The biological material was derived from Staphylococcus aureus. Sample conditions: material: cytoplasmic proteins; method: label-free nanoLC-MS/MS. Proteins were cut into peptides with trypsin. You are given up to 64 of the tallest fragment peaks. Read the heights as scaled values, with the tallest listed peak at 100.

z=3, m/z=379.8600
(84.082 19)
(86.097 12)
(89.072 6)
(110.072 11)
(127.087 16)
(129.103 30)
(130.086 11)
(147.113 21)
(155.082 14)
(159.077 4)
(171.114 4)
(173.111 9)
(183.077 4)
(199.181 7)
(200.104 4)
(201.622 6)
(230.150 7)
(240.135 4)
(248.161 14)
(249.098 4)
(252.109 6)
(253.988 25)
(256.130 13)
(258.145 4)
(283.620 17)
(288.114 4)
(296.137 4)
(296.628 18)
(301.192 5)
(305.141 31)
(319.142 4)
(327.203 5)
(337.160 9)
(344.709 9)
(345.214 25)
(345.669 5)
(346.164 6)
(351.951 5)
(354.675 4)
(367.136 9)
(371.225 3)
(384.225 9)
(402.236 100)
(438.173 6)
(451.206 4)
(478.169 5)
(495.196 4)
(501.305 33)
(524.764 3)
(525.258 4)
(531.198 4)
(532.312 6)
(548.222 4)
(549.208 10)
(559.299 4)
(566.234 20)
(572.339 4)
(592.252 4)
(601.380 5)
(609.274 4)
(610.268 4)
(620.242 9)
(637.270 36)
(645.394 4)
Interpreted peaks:
  402.236 y4
  637.270 b6
  501.305 y5
  129.103 y1-H2O
  345.214 y3
  147.113 y1
  566.234 b5
  84.082 imm K-NH3
  283.620 b5²⁺
  127.087 internal GP-CO
  248.161 y2
  155.082 internal GP
  256.130 internal GPT
  110.072 imm H
  130.086 y1-NH3
  549.208 b5-NH3
  337.160 b3
  367.136 internal HND
  620.242 b6-NH3
  173.111 y3²⁺
  384.225 y4-H2O
  230.150 y2-H2O
  438.173 internal HNDA
  201.622 y4²⁺
  252.109 internal HN
  327.203 y3-H2O
  319.142 b6²⁺
  525.258 y10-NH3²⁺
  609.274 a6
  200.104 b2
  171.114 internal AV
  548.222 b5-H2O
  572.339 y6
  451.206 b4
  183.077 b2-NH3
  495.196 internal QHND
  524.764 y10-H2O²⁺
Likeliest peptide: AQHNDAVGPTK
Confidence: 99%
Could also be: n/a
Modified residues: none
Chemical formula: C47H76N16O17
Calculated monoisotopic mass: 1136.5574 Da
Explained intensity: 72%
Organism: Staphylococcus aureus
Order not shown by the fragments: A1-Q2